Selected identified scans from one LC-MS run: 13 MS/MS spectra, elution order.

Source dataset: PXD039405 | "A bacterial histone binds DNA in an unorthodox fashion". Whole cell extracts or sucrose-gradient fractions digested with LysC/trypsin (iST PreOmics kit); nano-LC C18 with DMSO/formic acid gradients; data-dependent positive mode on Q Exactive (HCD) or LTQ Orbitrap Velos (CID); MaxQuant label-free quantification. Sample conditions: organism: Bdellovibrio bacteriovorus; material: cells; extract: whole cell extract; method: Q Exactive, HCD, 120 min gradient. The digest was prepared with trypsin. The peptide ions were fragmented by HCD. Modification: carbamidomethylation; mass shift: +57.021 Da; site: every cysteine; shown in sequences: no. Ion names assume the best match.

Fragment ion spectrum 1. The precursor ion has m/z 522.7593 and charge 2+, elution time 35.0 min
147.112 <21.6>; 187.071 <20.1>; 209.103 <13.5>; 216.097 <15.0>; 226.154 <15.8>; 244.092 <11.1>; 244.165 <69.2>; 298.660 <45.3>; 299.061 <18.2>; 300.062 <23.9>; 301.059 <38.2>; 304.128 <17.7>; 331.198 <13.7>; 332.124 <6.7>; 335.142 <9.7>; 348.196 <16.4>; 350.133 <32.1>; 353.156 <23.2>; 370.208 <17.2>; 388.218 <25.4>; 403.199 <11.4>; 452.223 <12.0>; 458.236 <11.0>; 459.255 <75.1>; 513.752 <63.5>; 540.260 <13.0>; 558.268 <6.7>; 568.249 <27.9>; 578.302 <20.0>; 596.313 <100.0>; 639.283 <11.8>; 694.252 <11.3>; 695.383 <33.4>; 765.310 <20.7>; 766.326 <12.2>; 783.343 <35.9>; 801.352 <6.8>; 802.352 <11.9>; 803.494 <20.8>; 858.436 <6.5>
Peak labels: y1 (147.112), b2 (187.071), int HA (209.103), int AGS (216.097), y2-18 (226.154), y2 (244.165), y6(2+) (298.660), y3 (331.198), b3-18 (332.124), y7(2+) (348.196), b3 (350.133), int HAGS (353.156), y4-18 (370.208), y4 (388.218), y9(2+) (458.236), y5 (459.255), parent-18(2+) (513.752), b5-18 (568.249), y6-18 (578.302), y6 (596.313), b6-18 (639.283), y7 (695.383), b8-18 (783.343), b8 (801.352), y8 (858.436)
ID: EGYVHAGSPK
Certainty: 0.99
Matched intensity: 75%
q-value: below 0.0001
Taxon: Bdellovibrio bacteriovorus
Precursor neutral mass: 1043.504 Da

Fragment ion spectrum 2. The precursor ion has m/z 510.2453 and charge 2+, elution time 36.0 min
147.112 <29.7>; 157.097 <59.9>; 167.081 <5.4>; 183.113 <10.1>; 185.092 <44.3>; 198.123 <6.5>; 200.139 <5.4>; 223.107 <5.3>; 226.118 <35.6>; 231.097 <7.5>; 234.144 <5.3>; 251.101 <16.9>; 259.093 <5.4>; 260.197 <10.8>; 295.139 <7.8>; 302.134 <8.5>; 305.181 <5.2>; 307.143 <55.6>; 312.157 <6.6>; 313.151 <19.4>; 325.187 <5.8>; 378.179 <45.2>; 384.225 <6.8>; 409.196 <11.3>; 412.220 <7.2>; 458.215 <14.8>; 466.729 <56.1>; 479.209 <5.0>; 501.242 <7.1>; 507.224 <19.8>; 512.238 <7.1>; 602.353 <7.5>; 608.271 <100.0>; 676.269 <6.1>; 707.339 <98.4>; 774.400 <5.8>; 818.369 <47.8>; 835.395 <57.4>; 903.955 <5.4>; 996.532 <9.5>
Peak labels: y1 (147.112), a2 (157.097), b2-18 (167.081), b2 (185.092), int PQ-28 (198.123), int PQ (226.118), int TE (231.097), b3-18 (295.139), int TEA (302.134), y2 (307.143), b3 (313.151), int PQV (325.187), y3 (378.179), a4 (384.225), y7-18(2+) (409.196), b4 (412.220), y8-17(2+) (458.215), y8(2+) (466.729), parent-18(2+) (501.242), y4 (507.224), y5 (608.271), y6 (707.339), y7-17 (818.369), y7 (835.395)
ID: SPQVTEACK
Certainty: 0.99
Matched intensity: 87%
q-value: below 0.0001
Precursor neutral mass: 1018.476 Da

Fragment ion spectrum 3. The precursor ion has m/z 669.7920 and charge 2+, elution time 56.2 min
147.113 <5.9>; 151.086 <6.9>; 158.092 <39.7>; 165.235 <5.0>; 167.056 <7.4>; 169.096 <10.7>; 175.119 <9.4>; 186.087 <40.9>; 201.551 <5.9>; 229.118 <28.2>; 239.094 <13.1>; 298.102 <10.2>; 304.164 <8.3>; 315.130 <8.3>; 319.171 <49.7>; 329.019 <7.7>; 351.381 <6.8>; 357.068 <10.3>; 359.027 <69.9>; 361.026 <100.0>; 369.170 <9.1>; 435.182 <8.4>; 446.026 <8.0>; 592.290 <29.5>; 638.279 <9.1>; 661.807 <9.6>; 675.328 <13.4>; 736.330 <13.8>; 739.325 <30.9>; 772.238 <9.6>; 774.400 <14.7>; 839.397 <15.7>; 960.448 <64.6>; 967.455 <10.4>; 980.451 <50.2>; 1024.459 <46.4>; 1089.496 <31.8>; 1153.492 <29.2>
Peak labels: a2 (158.092), y1 (175.119), b2 (186.087), b3-17 (298.102), b3 (315.130), y3 (319.171), y5 (592.290), y6-64 (675.328), y6 (739.325), y9 (1024.459), y10-64 (1089.496), y10 (1153.492)
ID: NAEGEVM[Oxidation]CIGSR
Certainty: 0.99
Matched intensity: 40%
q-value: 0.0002
Taxon: Bdellovibrio bacteriovorus
Precursor neutral mass: 1337.569 Da

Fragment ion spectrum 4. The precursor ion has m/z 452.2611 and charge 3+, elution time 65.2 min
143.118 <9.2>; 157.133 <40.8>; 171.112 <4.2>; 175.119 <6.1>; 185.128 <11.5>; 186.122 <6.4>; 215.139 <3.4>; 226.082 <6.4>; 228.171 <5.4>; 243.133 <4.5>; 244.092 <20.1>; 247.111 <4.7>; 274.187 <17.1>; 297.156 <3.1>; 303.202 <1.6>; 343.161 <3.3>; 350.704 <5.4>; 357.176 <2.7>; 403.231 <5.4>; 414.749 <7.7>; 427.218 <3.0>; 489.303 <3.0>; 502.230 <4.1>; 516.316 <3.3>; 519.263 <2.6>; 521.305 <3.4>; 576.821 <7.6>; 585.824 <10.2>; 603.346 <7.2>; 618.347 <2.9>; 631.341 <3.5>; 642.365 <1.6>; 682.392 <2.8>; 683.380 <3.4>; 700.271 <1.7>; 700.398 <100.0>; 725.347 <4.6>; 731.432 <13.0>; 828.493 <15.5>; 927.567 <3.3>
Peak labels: a2 (157.133), y1 (175.119), b2 (185.128), int LE-28 (215.139), int EN-18 (226.082), int VK (228.171), int LE (243.133), int EN (244.092), y2 (274.187), int ENV (343.161), y6(2+) (350.704), int LEN (357.176), y3 (403.231), y7(2+) (414.749), int PSIE (427.218), y4 (516.316), y9(2+) (521.305), y10-18(2+) (576.821), y10(2+) (585.824), y5 (603.346), y11(2+) (642.365), y6-18 (682.392), y6-17 (683.380), y6 (700.398), y7 (828.493), y8 (927.567)
ID: ALENVKPSIEVR
Certainty: 0.99
Matched intensity: 82%
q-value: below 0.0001
Taxon: Bdellovibrio bacteriovorus
Precursor neutral mass: 1353.761 Da
Likely also present: AVLESVGVK, 2+, precursor 451.27. Ions: b2 (171.112), y3 (303.202), y5 (489.303), y6 (618.347), y7 (731.432)

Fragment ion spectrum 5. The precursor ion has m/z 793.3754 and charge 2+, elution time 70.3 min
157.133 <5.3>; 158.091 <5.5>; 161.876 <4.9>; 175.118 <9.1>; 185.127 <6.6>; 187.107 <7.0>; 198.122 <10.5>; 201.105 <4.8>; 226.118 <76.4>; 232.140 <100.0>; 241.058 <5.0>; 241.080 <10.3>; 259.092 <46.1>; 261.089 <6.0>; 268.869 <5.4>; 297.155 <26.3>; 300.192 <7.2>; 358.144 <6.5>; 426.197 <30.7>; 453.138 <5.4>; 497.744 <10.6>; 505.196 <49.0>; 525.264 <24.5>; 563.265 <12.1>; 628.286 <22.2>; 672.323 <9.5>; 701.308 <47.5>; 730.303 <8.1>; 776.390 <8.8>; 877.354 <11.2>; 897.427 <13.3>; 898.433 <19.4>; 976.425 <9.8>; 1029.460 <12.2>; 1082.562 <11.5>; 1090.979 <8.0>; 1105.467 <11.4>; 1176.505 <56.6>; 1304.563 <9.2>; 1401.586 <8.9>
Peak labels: a2 (157.133), b2 (185.127), y2-18 (259.092), int APQ (297.155), int EPM (358.144), int PQAE (426.197), y4 (505.196), int PQAEV (525.264), y12(2+) (701.308), y7 (877.354), y8 (976.425), y9 (1105.467), y10 (1176.505), y11 (1304.563)
ID: LAPQAEVKDEPMEE
Certainty: 0.99
Matched intensity: 46%
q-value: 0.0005
Taxon: Bdellovibrio bacteriovorus
Precursor neutral mass: 1584.736 Da

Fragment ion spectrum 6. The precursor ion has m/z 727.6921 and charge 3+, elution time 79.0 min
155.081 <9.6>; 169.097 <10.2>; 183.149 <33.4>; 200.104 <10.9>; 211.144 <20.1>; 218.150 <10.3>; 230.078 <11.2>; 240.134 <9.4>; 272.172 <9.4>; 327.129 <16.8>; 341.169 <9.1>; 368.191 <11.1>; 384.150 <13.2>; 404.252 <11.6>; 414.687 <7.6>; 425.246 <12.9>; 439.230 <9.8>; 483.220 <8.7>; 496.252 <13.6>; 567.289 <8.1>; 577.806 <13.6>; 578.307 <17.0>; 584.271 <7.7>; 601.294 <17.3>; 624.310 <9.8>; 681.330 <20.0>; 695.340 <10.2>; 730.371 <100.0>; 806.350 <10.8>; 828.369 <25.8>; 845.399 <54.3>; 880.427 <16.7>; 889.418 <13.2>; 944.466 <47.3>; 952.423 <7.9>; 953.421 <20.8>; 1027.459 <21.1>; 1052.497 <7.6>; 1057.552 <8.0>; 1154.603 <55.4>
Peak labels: int AP (169.097), int PL-28 (183.149), b3 (200.104), int PL (211.144), y2 (218.150), int ND (230.078), int AAP (240.134), int DPN (327.129), b5 (368.191), y4 (404.252), y8-17(2+) (414.687), b6 (439.230), b7 (496.252), y11(2+) (577.806), y11(2+) iso1 (578.307), int PNDSVA (584.271), b9 (624.310), b10 (695.340), y7 (730.371), y8-17 (828.369), y8 (845.399), b13 (880.427), y9 (944.466), b14 (1027.459), y10 (1057.552), y11 (1154.603)
ID: GAAPAAGGAAAGGM[Oxidation]PLVDPNDSVAK
Certainty: 0.99
Matched intensity: 77%
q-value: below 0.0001
Taxon: Bdellovibrio bacteriovorus
Precursor neutral mass: 2180.054 Da

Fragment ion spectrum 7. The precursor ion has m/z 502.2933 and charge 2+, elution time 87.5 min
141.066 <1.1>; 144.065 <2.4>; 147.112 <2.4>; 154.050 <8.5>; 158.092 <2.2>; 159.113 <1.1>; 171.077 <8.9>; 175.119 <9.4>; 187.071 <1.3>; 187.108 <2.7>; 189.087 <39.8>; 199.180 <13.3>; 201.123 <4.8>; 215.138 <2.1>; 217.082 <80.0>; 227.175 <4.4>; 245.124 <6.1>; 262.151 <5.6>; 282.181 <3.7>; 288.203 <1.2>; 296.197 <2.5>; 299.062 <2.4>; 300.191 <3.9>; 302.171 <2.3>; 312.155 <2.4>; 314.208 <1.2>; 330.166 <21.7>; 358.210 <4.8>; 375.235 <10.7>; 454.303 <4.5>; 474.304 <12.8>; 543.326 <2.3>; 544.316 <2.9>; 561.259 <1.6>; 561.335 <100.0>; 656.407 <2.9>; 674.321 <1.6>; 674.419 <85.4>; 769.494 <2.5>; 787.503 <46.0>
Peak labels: y1-17 (158.092), int SV-28 (159.113), y1 (175.119), int SV (187.108), a2 (189.087), int II-28 (199.180), int IS (201.123), b2 (217.082), int II (227.175), y2-17 (245.124), y2 (262.151), int ISV-18 (282.181), int IIS-18 (296.197), int ISV (300.191), a3 (302.171), b3-18 (312.155), int IIS (314.208), b3 (330.166), y3-17 (358.210), y3 (375.235), y4 (474.304), y5-18 (543.326), y5 (561.335), y6-18 (656.407), y6 (674.419), y7-18 (769.494), y7 (787.503)
ID: SEIISVISR
Certainty: 0.99
Matched intensity: 92%
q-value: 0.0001
Taxon: Bdellovibrio bacteriovorus
Precursor neutral mass: 1002.572 Da

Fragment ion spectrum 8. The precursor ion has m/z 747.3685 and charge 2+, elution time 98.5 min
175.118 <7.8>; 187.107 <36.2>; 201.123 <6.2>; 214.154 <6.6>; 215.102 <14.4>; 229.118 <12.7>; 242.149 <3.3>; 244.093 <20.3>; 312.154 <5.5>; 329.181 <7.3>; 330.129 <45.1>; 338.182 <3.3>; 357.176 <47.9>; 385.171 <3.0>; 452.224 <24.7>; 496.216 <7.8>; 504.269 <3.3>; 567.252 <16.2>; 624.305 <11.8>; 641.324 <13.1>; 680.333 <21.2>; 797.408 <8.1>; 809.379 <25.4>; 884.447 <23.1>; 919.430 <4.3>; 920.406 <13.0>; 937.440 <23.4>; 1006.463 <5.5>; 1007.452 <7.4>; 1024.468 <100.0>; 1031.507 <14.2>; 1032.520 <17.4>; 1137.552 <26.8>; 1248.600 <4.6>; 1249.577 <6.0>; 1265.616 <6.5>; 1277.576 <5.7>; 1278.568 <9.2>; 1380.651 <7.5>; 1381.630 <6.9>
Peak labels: y1 (175.118), a2 (201.123), int QL-28 (214.154), b2 (229.118), int QL (242.149), int DQ (244.093), a3 (329.181), y2 (338.182), b3 (357.176), y3 (452.224), y4 (567.252), y10-18(2+) (624.305), y5 (680.333), y6 (809.379), y7-18 (919.430), y7-17 (920.406), y7 (937.440), y8-18 (1006.463), y8-17 (1007.452), y8 (1024.468), y9 (1137.552), y10 (1265.616), y11 (1380.651)
ID: IDQLSQELDNYR
Certainty: 0.99
Matched intensity: 65%
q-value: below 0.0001
Precursor neutral mass: 1492.722 Da

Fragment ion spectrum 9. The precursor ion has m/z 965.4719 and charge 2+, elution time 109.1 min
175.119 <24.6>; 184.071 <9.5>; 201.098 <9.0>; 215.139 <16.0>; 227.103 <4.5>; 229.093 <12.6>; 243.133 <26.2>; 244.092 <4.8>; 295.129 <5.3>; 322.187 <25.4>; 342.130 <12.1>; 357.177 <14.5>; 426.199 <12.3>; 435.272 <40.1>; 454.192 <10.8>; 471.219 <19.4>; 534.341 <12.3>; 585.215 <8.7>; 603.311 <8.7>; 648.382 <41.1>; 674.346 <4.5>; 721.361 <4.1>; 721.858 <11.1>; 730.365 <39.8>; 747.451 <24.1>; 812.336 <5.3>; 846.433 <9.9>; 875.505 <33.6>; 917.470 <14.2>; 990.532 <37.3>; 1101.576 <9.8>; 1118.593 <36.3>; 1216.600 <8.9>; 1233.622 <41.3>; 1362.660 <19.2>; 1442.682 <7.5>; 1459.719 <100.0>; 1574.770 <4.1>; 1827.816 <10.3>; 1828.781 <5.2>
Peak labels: y1 (175.119), int NN-28 (201.098), a2 (215.139), int PE (227.103), int NN (229.093), b2 (243.133), int EN (244.092), y2 (322.187), int PED (342.130), b3 (357.177), y3 (435.272), b4-17 (454.192), b4 (471.219), y4 (534.341), int PEDQD (585.215), y5 (648.382), y12-18(2+) (721.361), y12-17(2+) (721.858), y12(2+) (730.365), y6 (747.451), b7 (812.336), y7 (875.505), y8 (990.532), y9-17 (1101.576), y9 (1118.593), y10-17 (1216.600), y10 (1233.622), y11 (1362.660), y12-17 (1442.682), y12 (1459.719)
ID: LENNPEDQDQVNVLFR
Certainty: 0.99
Matched intensity: 89%
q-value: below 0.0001
Taxon: Bdellovibrio bacteriovorus
Precursor neutral mass: 1928.929 Da

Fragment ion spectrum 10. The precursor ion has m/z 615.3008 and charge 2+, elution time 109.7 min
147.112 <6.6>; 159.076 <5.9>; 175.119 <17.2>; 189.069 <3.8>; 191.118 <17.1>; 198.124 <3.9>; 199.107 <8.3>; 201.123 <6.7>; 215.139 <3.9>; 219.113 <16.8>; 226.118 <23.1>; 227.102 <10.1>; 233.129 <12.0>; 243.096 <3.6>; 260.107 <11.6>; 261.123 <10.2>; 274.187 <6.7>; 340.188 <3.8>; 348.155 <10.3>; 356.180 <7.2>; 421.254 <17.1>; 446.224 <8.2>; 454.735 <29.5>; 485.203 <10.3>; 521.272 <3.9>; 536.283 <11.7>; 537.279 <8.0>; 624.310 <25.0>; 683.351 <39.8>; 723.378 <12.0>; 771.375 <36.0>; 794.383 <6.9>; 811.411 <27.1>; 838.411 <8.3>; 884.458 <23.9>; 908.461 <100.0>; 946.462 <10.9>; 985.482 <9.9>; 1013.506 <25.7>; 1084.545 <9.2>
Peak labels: b2 (159.076), y1 (175.119), int PQ-28 (198.124), int PQ (226.118), int YP-28 (233.129), int YP (261.123), y2 (274.187), y3 (421.254), y7-17(2+) (446.224), y7(2+) (454.735), y4 (536.283), y5 (683.351), y6-17 (794.383), y6 (811.411), y7 (908.461)
ID: SAYPQFDFVR
Certainty: 0.99
Matched intensity: 52%
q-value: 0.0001
Taxon: Bdellovibrio bacteriovorus
Precursor neutral mass: 1228.587 Da

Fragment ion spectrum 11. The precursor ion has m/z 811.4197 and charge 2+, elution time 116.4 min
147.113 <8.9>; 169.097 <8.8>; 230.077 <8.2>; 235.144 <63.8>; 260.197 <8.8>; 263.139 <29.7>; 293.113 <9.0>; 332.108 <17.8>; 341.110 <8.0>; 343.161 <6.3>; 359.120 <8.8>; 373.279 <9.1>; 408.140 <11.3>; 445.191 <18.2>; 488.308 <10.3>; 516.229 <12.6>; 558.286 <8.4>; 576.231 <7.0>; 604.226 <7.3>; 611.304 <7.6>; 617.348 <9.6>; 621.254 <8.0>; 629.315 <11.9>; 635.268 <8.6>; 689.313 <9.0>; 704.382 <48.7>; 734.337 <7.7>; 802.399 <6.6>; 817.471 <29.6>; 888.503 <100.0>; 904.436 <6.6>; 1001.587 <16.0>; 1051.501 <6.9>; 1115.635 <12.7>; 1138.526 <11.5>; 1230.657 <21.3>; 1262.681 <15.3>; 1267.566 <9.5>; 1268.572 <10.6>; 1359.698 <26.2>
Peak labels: y1 (147.113), int DN (230.077), a2 (235.144), y2 (260.197), b2 (263.139), int YE (293.113), int SED (332.108), int EDN-18 (341.110), int DNI (343.161), int EDN (359.120), y3 (373.279), int YED (408.140), int ISED (445.191), y4 (488.308), b5-17 (604.226), y5 (617.348), b5 (621.254), y6 (704.382), b6 (734.337), y7 (817.471), y8 (888.503), y9 (1001.587), y10 (1115.635), y11 (1230.657), y12 (1359.698)
ID: VYEDNIAISEDLIK
Certainty: 0.99
Matched intensity: 78%
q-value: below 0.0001
Taxon: Bdellovibrio bacteriovorus
Precursor neutral mass: 1620.825 Da

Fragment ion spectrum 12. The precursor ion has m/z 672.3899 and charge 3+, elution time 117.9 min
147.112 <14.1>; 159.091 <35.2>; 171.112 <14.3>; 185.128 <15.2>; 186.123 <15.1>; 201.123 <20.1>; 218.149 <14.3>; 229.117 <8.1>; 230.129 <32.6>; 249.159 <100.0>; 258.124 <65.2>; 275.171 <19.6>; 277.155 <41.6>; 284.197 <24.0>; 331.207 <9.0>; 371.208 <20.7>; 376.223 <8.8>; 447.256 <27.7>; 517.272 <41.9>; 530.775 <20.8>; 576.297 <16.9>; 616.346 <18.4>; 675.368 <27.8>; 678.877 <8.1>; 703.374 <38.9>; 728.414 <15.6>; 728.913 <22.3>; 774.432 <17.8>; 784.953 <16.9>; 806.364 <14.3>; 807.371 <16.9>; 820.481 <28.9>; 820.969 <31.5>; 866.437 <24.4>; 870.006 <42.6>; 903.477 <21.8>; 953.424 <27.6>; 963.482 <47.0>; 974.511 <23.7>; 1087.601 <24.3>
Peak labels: y1 (147.112), y2-17 (201.123), y2 (218.149), a2 (249.159), b2 (277.155), int IVA (284.197), b3 (376.223), b4 (447.256), y12(2+) (678.877), y13(2+) (728.414), y13(2+) iso1 (728.913), y7 (774.432), y14(2+) (784.953), y16(2+) (870.006)
ID: YIVALVTLDRPTVENLAK
Certainty: 0.90
Matched intensity: 36%
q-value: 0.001
Taxon: Bdellovibrio bacteriovorus
Precursor neutral mass: 2014.148 Da

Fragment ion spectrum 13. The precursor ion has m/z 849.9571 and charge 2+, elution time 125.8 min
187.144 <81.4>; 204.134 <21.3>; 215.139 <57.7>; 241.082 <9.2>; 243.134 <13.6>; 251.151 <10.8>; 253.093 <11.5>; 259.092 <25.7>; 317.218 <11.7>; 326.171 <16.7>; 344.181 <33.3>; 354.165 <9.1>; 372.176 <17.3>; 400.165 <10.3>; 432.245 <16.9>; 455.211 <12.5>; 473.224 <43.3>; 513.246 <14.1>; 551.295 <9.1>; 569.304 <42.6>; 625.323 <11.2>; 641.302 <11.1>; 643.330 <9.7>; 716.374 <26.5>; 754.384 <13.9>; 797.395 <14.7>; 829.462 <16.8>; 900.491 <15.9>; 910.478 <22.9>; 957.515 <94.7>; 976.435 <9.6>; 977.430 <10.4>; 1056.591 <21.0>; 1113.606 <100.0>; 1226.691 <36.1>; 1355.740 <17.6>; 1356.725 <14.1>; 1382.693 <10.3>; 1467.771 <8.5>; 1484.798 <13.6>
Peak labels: a2 (187.144), y2 (204.134), b2 (215.139), int EE-18 (241.082), int LE (243.134), int HD (253.093), int EE (259.092), y3 (317.218), b3-18 (326.171), b3 (344.181), int LEE-18 (354.165), int LEE (372.176), int FHD (400.165), y4 (432.245), b4-18 (455.211), b4 (473.224), int LFHD (513.246), y5-18 (551.295), y5 (569.304), b6-18 (625.323), b6 (643.330), y6 (716.374), y7 (829.462), y8 (900.491), y9 (957.515), y10 (1056.591), y11 (1113.606), y12 (1226.691), y13 (1355.740), b13 (1382.693)
ID: TLEELGVGALFHDIGK
Certainty: 0.99
Matched intensity: 86%
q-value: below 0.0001
Precursor neutral mass: 1697.900 Da